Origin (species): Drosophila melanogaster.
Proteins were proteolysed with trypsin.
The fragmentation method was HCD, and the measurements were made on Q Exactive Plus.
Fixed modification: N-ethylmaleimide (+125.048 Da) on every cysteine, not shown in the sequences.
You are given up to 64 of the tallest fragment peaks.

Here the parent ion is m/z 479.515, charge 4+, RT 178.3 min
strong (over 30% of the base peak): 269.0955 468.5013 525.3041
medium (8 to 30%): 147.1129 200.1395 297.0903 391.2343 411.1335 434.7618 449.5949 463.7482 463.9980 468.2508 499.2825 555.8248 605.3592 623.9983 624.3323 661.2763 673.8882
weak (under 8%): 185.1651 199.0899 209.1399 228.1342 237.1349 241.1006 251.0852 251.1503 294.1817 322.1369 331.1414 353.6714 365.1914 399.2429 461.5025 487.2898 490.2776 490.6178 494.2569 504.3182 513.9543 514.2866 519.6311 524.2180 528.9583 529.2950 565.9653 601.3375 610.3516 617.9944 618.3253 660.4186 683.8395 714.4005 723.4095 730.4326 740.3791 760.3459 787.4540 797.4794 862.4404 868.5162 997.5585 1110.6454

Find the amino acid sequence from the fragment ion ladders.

The precursor appears at m/z 479.515 with charge 4+; its neutral mass is 1914.031 Da.

y ions in order from the C-terminus, measured from water plus a proton (19.018):
y1 147.1129: +128.0951 = K
y2 294.1817: +147.0688 = F
y3 391.2343: +97.0526 = P
y4 504.3182: +113.0839 = L/I
y5 660.4186: +156.1004 = R
y6 797.4794: +137.0608 = H
y7 868.5162: +71.0368 = A
y8 997.5585: +129.0423 = E
y9 1110.6454: +113.0869 = L/I
MH+ exceeds the last y ion by 804.39, corresponding to an unread stretch

Combined: (804.39 Da)LEAHRLPFK. These steps give only the mass of each gap. Each L may be isoleucine.

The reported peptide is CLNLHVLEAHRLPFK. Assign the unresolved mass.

C[+125.0477]LNLHV accounts for the 804.39 gap (calc. 804.395).
Whole peptide: calculated 1914.030 Da, measured 1914.031.

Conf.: 99%
Fragment assignments:
525.3041 → y13^3
605.3592 → y10^2
555.8248 → y9^2
673.8882 → y11^2
449.5949 → y11^3
434.7618 → y7^2
147.1129 → y1
391.2343 → y3
499.2825 → y8^2
1110.6454 → y9
487.2898 → y12^3
787.4540 → y13^2
868.5162 → y7
660.4186 → y5
730.4326 → y12^2
997.5585 → y8
797.4794 → y6
365.1914 → internal-NLH
504.3182 → y4
399.2429 → y6^2
294.1817 → y2
490.2776 → y8-H2O^2
353.6714 → b5^2